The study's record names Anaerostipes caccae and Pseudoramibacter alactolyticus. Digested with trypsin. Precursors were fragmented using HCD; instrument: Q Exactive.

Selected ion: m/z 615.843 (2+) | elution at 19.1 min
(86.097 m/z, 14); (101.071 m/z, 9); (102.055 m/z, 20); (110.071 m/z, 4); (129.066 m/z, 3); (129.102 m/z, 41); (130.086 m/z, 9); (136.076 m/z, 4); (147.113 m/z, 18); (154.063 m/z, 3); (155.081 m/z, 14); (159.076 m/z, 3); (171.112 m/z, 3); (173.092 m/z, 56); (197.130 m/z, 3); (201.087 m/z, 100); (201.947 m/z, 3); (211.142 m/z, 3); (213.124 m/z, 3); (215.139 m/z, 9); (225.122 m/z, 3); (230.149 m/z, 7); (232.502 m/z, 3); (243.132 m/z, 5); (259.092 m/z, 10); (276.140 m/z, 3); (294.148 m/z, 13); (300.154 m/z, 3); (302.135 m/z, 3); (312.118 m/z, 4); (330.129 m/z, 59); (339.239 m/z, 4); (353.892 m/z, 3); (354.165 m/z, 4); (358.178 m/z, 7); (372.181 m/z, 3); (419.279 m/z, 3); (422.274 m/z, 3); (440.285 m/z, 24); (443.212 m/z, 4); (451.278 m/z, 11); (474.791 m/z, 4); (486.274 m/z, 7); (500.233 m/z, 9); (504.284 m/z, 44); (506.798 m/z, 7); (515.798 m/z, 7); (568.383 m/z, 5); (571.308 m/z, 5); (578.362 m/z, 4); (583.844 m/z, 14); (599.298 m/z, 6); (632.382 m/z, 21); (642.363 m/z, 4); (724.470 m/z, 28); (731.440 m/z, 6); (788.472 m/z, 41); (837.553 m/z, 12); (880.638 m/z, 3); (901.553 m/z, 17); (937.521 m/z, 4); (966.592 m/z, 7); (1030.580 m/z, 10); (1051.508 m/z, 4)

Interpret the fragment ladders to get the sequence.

The precursor is at m/z 615.843, its charge is 2+, and its neutral mass is 1229.671 Da.

Stepping through the y ions from the C-terminus, beginning from water plus a proton (19.018):
y1 147.113: +128.095 = K
y2 294.148: +147.035 = M(+15.99)
y4 504.284: +210.136 = a gap, perhaps L/I + P
y5 632.382: +128.098 = K
y6 731.440: +99.058 = V
y7 788.472: +57.032 = G
y8 901.553: +113.081 = L/I
y9 1030.580: +129.027 = E
Step from the final y ion to the whole peptide (MH+): 200.10 = a gap, perhaps A + E, or L/I + S, or T + V

Stepping through the b ions from the N-terminus, beginning from a proton (1.007):
b2 201.087: +200.080 = a gap, perhaps A + E
b3 330.129: +129.042 = E
b4 443.212: +113.083 = L/I
b5 500.233: +57.021 = G
b6 599.298: +99.065 = V
b(n) 937.521: +338.223 = an open gap
Whole peptide (MH+, less water) minus the last b ion: 275.15 = a gap, perhaps F + K, or K + M(+15.99)

That gives {200.080}ELGVK{210.136}M(+15.99)K; these steps do not settle the rest. Read L as L or I.

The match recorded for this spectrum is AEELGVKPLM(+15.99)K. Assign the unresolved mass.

200.080 Da is AE, whose residues add up to 200.080.
210.136 Da is PL, whose residues add up to 210.137.
Peptide mass: 1229.669 Da (calculated).

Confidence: 99%
Matched peaks:
m/z 86.097: immonium L/I
m/z 102.055: immonium E
m/z 129.102: y1-H2O
m/z 130.086: y1-NH3
m/z 147.113: y1
m/z 171.112: LG internal
m/z 173.092: a2
m/z 201.087: b2
m/z 211.142: PL internal
m/z 215.139: EL-CO internal
m/z 225.122: EL-H2O internal
m/z 230.149: y2-CH4SO
m/z 243.132: EL internal
m/z 259.092: EE internal
m/z 294.148: y2
m/z 300.154: ELG internal
m/z 302.135: a3
m/z 312.118: b3-H2O
m/z 330.129: b3
m/z 339.239: KPL internal
m/z 358.178: PLM(+15.99) internal
m/z 419.279: y8-CH4SO^2+
m/z 440.285: y4-CH4SO
m/z 443.212: b4
m/z 451.278: y8^2+
m/z 486.274: y4-H2O
m/z 500.233: b5
m/z 504.284: y4
m/z 506.798: y9-H2O^2+
m/z 515.798: y9^2+
m/z 568.383: y5-CH4SO
m/z 571.308: y10-H2O^2+
m/z 583.844: precursor-CH4SO^2+
m/z 599.298: b6
m/z 632.382: y5
m/z 724.470: y7-CH4SO
m/z 731.440: y6
m/z 788.472: y7
m/z 837.553: y8-CH4SO
m/z 901.553: y8
m/z 937.521: b9
m/z 966.592: y9-CH4SO
m/z 1030.580: y9